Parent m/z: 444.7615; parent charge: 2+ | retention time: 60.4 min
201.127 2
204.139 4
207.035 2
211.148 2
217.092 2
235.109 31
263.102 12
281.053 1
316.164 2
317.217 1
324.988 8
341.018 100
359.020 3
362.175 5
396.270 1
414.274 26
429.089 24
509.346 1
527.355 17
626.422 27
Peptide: DFVLPIGK - very high, 99%
Formula: C43H69N9O11
Error: -3.6 ppm
Bonds covered: 4 of 7
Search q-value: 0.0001
Observed mass: 887.508 Da
Order taken from the database: D1-F2, I6-K8
Peaks accounted for: a2 (235.11) | b2 (263.10) | y3 (317.22) | b3 (362.18) | y4 (414.27) | y5 (527.36) | y6 (626.42)

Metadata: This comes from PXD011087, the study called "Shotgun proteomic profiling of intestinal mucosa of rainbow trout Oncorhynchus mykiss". Biological source: Oncorhynchus mykiss. Experimental condition: material: posterior intestinal mucosa; treatment: mock exposure (sterile tryptic soya broth); time: 3 days post exposure; extract: FASP tryptic digest. Digest: trypsin. MS instrument: TripleTOF 5600.